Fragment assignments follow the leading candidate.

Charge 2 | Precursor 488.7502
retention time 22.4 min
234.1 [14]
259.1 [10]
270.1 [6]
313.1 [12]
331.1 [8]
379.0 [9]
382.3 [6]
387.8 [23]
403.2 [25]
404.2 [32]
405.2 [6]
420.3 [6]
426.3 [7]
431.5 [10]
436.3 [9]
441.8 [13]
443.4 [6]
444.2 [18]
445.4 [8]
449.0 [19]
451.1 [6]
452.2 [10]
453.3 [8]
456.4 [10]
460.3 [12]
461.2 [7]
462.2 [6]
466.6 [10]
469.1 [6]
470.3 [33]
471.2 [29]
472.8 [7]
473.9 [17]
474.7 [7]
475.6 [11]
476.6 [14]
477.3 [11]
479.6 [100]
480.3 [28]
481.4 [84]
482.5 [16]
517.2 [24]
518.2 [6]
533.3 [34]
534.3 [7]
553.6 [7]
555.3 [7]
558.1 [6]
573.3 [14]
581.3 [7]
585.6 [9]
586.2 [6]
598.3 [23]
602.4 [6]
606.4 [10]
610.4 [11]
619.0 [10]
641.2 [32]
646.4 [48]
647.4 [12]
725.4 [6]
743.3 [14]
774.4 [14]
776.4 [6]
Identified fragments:
| m/z | ion |
|---|---|
| 234.1 | y2 |
| 404.2 | y4 |
| 533.3 | y5 |
| 646.4 | y6 |
| 774.4 | y7 |
| 387.8 | y7++ |
| 431.5 | y8++ |
| 331.1 | b3 |
| 444.2 | b4 |
| 573.3 | b5 |
| 743.3 | b7 |
| 313.1 | b3-H2O |
| 426.3 | b4-H2O |
| 555.3 | b5-H2O |
| 725.4 | b7-H2O |
| 479.6 | parent-H2O++ |
| 405.2 | y4 M+1 |
| 445.4 | b4 M+1 |
| 534.3 | y5 M+1 |
| 647.4 | y6 M+1 |
Proposed peptide: DSQLEGLSK [0.99]
Mods: none
Calculated mass: 975.4873 Da
Error: -1.5 ppm
Matched intensity: 39%
Bond coverage: 6 of 8
Neutral mass: 975.486 Da
Termini: one end was not made by the enzyme
Order not fixed by the main ion series: G6-L7, S8-K9

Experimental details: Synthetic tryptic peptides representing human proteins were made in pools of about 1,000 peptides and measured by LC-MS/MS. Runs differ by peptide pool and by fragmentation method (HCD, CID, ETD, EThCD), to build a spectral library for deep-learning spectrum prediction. Sample conditions: run type: standard; material: synthetic tryptic peptide pool. Recorded with CID fragmentation (instrument: Orbitrap Fusion ETD). Fragment masses are of low resolution, good to about 0.5 m/z. Material: synthetic peptides.